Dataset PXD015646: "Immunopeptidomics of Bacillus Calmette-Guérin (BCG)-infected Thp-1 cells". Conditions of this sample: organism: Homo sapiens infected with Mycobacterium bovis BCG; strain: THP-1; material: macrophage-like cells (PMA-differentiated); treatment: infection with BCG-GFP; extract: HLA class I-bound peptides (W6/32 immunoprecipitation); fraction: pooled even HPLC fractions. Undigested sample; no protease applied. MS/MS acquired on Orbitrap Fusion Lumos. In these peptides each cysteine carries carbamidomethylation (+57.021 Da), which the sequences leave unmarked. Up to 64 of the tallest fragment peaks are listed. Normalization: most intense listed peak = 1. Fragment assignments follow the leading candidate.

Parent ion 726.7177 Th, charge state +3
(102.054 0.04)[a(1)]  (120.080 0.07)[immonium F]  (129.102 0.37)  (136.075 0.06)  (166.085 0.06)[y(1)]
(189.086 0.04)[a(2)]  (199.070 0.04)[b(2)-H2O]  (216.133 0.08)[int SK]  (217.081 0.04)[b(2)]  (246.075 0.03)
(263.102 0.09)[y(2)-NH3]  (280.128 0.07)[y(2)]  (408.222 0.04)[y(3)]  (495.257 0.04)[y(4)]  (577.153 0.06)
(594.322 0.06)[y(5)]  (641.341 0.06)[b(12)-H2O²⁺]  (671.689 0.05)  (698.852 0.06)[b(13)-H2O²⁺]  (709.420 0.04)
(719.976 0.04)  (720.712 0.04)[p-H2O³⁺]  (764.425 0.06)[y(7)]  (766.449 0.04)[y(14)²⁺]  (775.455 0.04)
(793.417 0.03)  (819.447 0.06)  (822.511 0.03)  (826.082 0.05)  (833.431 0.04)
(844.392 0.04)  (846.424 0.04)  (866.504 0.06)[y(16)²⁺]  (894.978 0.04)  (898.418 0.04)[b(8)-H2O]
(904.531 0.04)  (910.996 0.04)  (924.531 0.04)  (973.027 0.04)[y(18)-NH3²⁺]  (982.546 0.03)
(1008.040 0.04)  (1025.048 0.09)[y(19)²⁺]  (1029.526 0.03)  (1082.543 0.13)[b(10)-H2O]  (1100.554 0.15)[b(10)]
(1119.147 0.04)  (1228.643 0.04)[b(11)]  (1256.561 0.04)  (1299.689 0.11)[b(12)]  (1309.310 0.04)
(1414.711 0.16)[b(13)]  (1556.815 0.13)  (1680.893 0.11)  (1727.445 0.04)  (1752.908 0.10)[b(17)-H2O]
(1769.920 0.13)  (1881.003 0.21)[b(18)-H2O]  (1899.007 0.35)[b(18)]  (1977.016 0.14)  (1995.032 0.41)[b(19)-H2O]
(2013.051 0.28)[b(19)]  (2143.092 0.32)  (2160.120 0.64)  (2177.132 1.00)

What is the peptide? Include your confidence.
ESDDSILRLAKADGIVSKNF 0.99

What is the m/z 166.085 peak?
Ion: y(1). m/z: 166.085. Corresponds to the last residue (F), charge 1+.

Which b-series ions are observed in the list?
b2, b10, b11, b12, b13, b18 and b19.

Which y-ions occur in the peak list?
y1, y2, y3, y4, y5, y7, y14, y16 and y19.

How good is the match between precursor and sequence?
Calculation gives m/z 726.7182, hence an error of -0.7 ppm.